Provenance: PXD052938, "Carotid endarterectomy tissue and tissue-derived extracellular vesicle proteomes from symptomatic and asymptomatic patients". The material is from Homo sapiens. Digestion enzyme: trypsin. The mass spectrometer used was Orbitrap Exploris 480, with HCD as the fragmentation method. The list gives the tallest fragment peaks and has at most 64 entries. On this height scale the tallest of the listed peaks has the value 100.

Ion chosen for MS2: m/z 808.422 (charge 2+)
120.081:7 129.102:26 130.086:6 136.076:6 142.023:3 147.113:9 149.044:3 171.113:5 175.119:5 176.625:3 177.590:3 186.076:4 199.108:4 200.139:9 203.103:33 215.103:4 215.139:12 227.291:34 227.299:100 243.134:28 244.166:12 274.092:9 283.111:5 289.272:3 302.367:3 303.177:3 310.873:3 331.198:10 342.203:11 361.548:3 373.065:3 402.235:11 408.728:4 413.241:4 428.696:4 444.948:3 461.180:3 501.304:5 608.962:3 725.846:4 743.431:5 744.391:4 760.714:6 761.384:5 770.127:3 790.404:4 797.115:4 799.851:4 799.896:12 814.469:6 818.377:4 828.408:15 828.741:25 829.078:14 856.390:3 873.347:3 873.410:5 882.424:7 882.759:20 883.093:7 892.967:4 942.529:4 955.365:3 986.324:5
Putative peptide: LEVANM[Oxidation]QAELVAKPS, 99%
Modifications: oxidation on M6; Monoisotopic mass: 1614.8287 Da; Bonds covered: 10 of 14; From protein: Apolipoprotein B-100 (APOB, P04114); Position in protein: 864-878; Protein's organism: Homo sapiens; Order not fixed by the main ion series: L1-E2, N5-M6, E9-L10, P14-S15
Fragment matches: 203.10 y2+, 215.14 a2+, 243.13 b2+, 331.20 y3+, 342.20 b3+, 402.24 y4+, 413.24 b4+, 461.18 int. ANM[Oxidation]Q, 501.30 y5+, 743.43 y7+, 814.47 y8+, 856.39 b8-NH3+, 873.41 b8+, 942.53 y9+